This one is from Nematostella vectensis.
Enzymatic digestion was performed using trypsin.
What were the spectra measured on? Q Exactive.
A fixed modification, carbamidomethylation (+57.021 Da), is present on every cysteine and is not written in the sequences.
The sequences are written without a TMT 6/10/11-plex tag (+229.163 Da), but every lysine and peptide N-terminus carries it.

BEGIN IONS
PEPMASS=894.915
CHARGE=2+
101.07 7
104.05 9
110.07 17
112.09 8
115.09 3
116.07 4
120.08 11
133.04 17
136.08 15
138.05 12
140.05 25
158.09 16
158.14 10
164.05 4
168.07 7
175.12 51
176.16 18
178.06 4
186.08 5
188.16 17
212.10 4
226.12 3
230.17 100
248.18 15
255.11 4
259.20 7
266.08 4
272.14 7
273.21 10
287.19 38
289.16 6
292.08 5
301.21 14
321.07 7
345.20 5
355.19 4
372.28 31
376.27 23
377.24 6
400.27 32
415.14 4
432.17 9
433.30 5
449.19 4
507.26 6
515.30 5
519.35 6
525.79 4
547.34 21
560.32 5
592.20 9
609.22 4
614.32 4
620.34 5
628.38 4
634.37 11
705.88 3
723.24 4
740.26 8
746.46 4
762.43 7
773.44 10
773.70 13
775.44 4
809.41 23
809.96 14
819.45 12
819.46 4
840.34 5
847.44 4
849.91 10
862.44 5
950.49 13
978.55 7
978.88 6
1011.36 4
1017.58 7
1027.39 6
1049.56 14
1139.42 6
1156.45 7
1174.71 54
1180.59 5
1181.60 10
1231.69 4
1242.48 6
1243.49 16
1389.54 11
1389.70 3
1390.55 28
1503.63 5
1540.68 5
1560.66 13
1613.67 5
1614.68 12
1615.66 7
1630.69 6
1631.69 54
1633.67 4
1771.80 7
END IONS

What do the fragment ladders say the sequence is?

The precursor at m/z 894.915 with charge 2+ has a neutral mass of 1787.815 Da.

Reading from the C-terminal end, the y series starts at water plus a proton (19.018):
y1 175.12: +156.10 = R
y2 289.16: +114.04 = N
y3 449.19: +160.03 = C(+57.02)
y4 609.22: +160.03 = C(+57.02)
y5 740.26: +131.04 = M
y? 1027.39: +287.13 = a mass that would fit M + R, or T + W
y? 1242.48: +215.09 = a mass that would fit N + T, or Q + S
y? 1389.54: +147.06 = F
Remaining mass between the last y ion and MH+: 399.28 = a mass that would fit A + V, or G + L/I, after taking off the terminal +229.16

b ions in order from the N-terminus, measured from a proton (1.007):
b1 287.19: +286.18 = G with the terminal +229.16
b2 400.27: +113.08 = L/I
b3 547.34: +147.07 = F
b4 634.37: +87.03 = S
b5 762.43: +128.06 = Q
b6 819.46: +57.03 = G
b7 950.49: +131.03 = M
b8 1049.56: +99.07 = V
b9 1180.59: +131.03 = M

GIFSQGMVMCCNR matches; calculated mass 1787.814 Da. The steps do not tell L from I, so the letters chosen there are not shown by the ladders.

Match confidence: high
Peaks accounted for:
| m/z | ion |
|---|---|
| 230.17 | intact tag |
| 175.12 | y1 |
| 287.19 | b1 |
| 400.27 | b2 |
| 372.28 | a2 |
| 547.34 | b3 |
| 133.04 | imm(C(cam)) |
| 158.09 | y1-17 |
| 1049.56 | b8 |
| 950.49 | b7 |
| 634.37 | b4 |
| 120.08 | imm(F) |
| 1389.54 | y11 |
| 432.17 | y3-17 |
| 592.20 | y4-17 |
| 104.05 | imm(M) |
| 112.09 | imm(R-17) |
| 740.26 | y5 |
| 762.43 | b5 |
| 272.14 | y2-17 |
| 101.07 | imm(Q) |
| 259.20 | a1 |
| 1027.39 | y8 |
| 289.16 | y2 |
| 519.35 | a3 |
| 1242.48 | y10 |
| 1180.59 | b9 |
| 819.46 | b6 |
| 723.24 | y5-17 |
| 449.19 | y3 |
| 609.22 | y4 |